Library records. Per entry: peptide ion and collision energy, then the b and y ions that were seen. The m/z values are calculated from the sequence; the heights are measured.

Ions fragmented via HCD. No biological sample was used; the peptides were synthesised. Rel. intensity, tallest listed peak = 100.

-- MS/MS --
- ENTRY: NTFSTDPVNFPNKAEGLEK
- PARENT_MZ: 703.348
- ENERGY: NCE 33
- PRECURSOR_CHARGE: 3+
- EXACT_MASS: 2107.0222
                 Mass    Relative intensity                   Ion
-----------------------------------------------------------------
               147.11                    36                   y1+
               216.10                    46                   b2+
               276.16                    18                   y2+
               363.17                     9                   b3+
               446.26                    22                   y4+
               493.27                     9                  y9++
               566.80                     5                 y10++
               575.30                     5                   y5+
               623.82                    12                 y11++
               646.34                    17                   y6+
               673.36                     5                 y12++
               721.89                   100                 y13++
               774.44                     4                   y7+
               779.40                    19                 y14++
               829.92                    11                 y15++
               873.44                    28                 y16++
               888.48                     4                   y8+
               946.97                    16                 y17++
               985.53                    68                   y9+
               997.50                     5                 y18++
              1132.60                    20                  y10+
              1246.64                    18                  y11+
              1442.76                    11                  y13+

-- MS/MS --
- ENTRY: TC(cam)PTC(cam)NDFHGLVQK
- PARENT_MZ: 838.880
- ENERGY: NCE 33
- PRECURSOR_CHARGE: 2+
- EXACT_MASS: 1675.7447
                 Mass    Relative intensity                   Ion
-----------------------------------------------------------------
               147.11                    16                   y1+
               262.09                    73                   b2+
               275.17                    24                   y2+
               359.14                     9                   b3+
               374.24                    19                   y3+
               460.19                     1                   b4+
               487.32                     5                   y4+
               529.27                     1                  y9++
               544.35                    31                   y5+
               609.29                    13                 y10++
               659.81                    16                 y11++
               681.40                    23                   y6+
               708.34                   100                 y12++
               788.36                     8                 y13++
               828.47                    19                   y7+
               943.50                    11                   y8+
              1057.54                    16                   y9+
              1133.41                     3                   b9+
              1190.44                     3                  b10+
              1217.57                    21                  y10+
              1303.52                     4                  b11+
              1318.62                    14                  y11+
              1402.59                     3                  b12+
              1415.67                    65                  y12+

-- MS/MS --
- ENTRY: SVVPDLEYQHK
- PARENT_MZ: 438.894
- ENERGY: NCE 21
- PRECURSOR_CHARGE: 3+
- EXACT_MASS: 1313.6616
                 Mass    Relative intensity                   Ion
-----------------------------------------------------------------
               147.11                     1                   y1+
               187.11                    28                   b2+
               284.17                     2                   y2+
               286.18                     5                   b3+
               288.15                     1                  y4++
               352.67                     1                  y5++
               409.21                     2                  y6++
               412.23                     1                   y3+
               466.73                     2                  y7++
               498.26                     1                   b5+
               515.25                    94                  y8++
               564.79                   100                  y9++
               575.29                     3                   y4+
               611.34                     1                   b6+
               614.32                     1                 y10++
               704.34                     3                   y5+
               817.42                     3                   y6+
               932.45                     4                   y7+
              1029.50                     2                   y8+

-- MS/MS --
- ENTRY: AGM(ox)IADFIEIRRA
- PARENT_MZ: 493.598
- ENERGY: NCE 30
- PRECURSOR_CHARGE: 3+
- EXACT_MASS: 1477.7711
                 Mass    Relative intensity                   Ion
-----------------------------------------------------------------
               129.07                     5                   b2+
               246.16                     1                   y2+
               258.17                    10                  y4++
               276.10                    17                   b3+
               322.70                     1                  y5++
               379.24                     2                  y6++
               389.19                     2                   b4+
               452.77                    37                  y7++
               460.22                     1                   b5+
               510.29                    29                  y8++
               515.34                     2                   y4+
               545.80                   100                  y9++
               602.35                   100                 y10++
               675.86                    11                 y11++
               695.37                     1                 b12++
               704.37                    12                 y12++
               757.47                     1                   y6+
               904.54                     1                   y7+
              1019.56                     1                   y8+